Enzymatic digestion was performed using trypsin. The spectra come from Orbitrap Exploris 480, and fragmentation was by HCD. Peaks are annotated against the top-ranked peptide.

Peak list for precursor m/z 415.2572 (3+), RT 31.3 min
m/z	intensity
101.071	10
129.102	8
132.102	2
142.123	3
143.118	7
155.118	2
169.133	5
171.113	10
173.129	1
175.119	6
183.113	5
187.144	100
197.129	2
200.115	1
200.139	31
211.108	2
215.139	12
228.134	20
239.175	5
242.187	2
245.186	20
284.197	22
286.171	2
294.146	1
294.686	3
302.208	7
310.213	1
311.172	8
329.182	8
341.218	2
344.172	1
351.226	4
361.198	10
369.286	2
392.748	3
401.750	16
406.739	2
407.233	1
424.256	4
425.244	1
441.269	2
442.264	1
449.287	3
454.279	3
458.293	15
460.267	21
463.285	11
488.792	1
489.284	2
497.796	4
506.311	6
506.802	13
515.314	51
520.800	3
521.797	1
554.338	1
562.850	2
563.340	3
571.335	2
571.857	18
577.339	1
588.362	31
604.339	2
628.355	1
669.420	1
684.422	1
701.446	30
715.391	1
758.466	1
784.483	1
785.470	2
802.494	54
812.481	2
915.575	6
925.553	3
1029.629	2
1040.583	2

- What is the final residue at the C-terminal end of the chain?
  The residue is arginine (R).

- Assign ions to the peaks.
  187.144 is a2; 802.494 is y6; 515.314 is y8²⁺; 588.362 is y4; 200.139 is internal-LN-CO; 701.446 is y5; 460.267 is y3; 228.134 is internal-LN; 571.857 is y9²⁺; 401.750 is y6²⁺; 458.293 is y7²⁺; 506.802 is y8-NH3²⁺; 215.139 is b2; 361.198 is y2; 311.172 is b3-H2O; 329.182 is b3; 506.311 is y8-H2O²⁺; 175.119 is y1; 915.575 is y7; 424.256 is b4-H2O; 351.226 is y5²⁺; 449.287 is y7-H2O²⁺; 563.340 is y9-NH3²⁺; 392.748 is b7²⁺; 294.686 is y4²⁺; 785.470 is y6-NH3; 197.129 is b2-H2O; 242.187 is internal-LK; 562.850 is y9-H2O²⁺; 1029.629 is y8; 341.218 is internal-LNL; 571.335 is y4-NH3; 286.171 is y4-NH3²⁺; 684.422 is y5-NH3; 425.244 is b4-NH3; 442.264 is b4; 344.172 is y2-NH3

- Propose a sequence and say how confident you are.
  TLNLTLKVWR - firm

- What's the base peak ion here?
  The peak at m/z 187.144 is assigned to a2, which represents the first 2 residues (TL), charge 1+, minus CO.